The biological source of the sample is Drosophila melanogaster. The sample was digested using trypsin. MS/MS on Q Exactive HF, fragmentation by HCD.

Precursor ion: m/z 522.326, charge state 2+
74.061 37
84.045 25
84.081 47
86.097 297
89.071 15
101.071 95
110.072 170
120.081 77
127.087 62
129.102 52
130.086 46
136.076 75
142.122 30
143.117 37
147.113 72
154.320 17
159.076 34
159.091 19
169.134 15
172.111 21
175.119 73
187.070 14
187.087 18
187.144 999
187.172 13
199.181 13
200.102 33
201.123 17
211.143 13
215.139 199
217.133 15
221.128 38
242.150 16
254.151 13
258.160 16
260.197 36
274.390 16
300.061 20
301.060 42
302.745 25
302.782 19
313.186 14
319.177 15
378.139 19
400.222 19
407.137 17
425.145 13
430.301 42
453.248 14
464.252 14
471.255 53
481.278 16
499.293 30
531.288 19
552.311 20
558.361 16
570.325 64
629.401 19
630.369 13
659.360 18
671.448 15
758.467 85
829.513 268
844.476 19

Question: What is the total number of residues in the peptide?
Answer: Number of residues: 10.

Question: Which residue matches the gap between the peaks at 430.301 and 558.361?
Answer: The residue matching the gap of 128.060 is glutamine (Q), residue mass 128.059.

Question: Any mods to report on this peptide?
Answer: No reportable modification.

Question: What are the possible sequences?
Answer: TIASLQAVIK
Estimated confidence: 0.99
Runners-up: -

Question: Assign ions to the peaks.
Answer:
74.06: a1
84.05: immonium Q-NH3
84.08: immonium K-NH3
86.10: immonium L/I
101.07: immonium Q
129.10: y1-H2O
130.09: y1-NH3
147.11: y1
159.08: internal AS
187.14: a2
200.10: internal QA
201.12: internal SL
215.14: b2
242.15: internal LQ
260.20: y2
313.19: internal LQA
430.30: y4
558.36: y5
671.45: y6
829.51: y8

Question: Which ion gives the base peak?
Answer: What appears at m/z 187.144 is a2, namely the first 2 residues (TI), charge 1+, minus CO.

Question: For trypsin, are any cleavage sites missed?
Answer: It has none.

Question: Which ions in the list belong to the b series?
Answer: b2.

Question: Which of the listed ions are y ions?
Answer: y1, y2, y4, y5, y6 and y8.